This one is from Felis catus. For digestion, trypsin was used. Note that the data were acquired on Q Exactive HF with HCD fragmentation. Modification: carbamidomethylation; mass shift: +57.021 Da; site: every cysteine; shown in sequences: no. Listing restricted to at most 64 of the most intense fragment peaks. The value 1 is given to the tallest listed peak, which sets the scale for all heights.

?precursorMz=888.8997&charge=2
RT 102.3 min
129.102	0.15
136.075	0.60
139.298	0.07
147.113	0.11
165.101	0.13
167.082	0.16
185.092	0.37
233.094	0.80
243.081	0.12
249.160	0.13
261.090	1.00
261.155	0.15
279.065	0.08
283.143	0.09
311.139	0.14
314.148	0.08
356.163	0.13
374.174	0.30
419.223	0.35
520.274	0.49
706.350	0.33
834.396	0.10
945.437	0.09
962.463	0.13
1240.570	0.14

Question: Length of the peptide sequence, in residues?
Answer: 14 residues.

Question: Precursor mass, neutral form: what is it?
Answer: 1775.785 Da, from (m/z − 1.00728) × 2.

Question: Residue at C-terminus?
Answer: Lysine, K.

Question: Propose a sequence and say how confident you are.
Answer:
1. EMLYFMQQWTGTNK (confidence 99%)

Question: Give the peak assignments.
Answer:
129.102	y1-H2O+
136.075	imm Y
147.113	y1+
233.094	a2+
243.081	b2-H2O+
261.090	b2+
261.155	y2+
283.143	int YF-CO
311.139	int YF
356.163	b3-H2O+
374.174	b3+
419.223	y4+
520.274	y5+
706.350	y6+
834.396	y7+
945.437	y8-NH3+
962.463	y8+
1240.570	y10+

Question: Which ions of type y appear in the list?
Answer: y1, y2, y4, y5, y6, y7, y8 and y10.